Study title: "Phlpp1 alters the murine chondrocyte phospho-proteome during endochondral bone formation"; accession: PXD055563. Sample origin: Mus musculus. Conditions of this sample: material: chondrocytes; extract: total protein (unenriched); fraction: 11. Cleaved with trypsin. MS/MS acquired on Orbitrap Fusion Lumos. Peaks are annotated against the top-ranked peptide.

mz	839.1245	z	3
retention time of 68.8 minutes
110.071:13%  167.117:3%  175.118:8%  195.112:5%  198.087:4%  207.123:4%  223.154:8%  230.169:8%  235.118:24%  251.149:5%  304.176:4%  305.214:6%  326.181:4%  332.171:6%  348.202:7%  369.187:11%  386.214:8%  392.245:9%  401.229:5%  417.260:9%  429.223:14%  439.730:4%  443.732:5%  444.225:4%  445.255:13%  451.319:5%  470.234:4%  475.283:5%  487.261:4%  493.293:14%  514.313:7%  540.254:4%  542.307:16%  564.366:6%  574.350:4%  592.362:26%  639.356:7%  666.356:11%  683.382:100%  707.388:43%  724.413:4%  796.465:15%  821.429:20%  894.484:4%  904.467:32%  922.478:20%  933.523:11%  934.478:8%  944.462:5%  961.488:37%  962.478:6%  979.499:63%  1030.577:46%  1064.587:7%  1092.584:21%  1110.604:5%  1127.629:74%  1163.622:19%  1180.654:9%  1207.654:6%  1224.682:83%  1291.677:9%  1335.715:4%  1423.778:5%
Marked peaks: 175.118 (y1), 386.214 (y3), 487.261 (y4), 683.382 (y6), 796.465 (y7), 933.523 (y8), 1030.577 (y9), 1127.629 (y10), 1224.682 (y11), 1423.778 (y13), 392.245 (b1), 493.293 (b2), 592.362 (b3), 707.388 (b4), 821.429 (b5), 922.478 (b6), 979.499 (b7), 1092.584 (b8), 1163.622 (b9), 1291.677 (b10), 369.187 (y3-NH3), 470.234 (y4-NH3), 666.356 (y6-NH3), 1110.604 (y10-NH3), 1207.654 (y11-NH3), 1335.715 (y12-NH3), 475.283 (b2-H2O), 574.350 (b3-H2O), 904.467 (b6-H2O), 961.488 (b7-H2O), 962.478 (b7-NH3), 564.366 (a3), 894.484 (a6), 1064.587 (a8), 167.117 (internal PP-CO), 195.112 (internal PP), 207.123 (internal PH-CO), 223.154 (internal HI-CO), 235.118 (internal PH), 251.149 (internal HI), 332.171 (internal PPH), 348.202 (internal PHI), 429.223 (internal PPPH), 445.255 (internal PPHI), 542.307 (internal PPPHI), 639.356 (internal PPPHIP), 110.071 (imm H), 305.214 (whole tag)
Hits:
1. [+304.2071]-STVDNTGLAQPPPHIPVTPNR (99%)
Mods: a TMTpro tag on the N-terminus
Molecular formula: C104[13C]7H180N30[15N]2O34
Theoretical neutral mass: 2514.3515 Da
Mass error: +0.1 ppm
Intensity explained: 91%
Cleavages seen: 18 of 20
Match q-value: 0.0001
Measured neutral mass: 2514.352 Da
Residues whose order the peaks leave open: P16-V17, P19-N20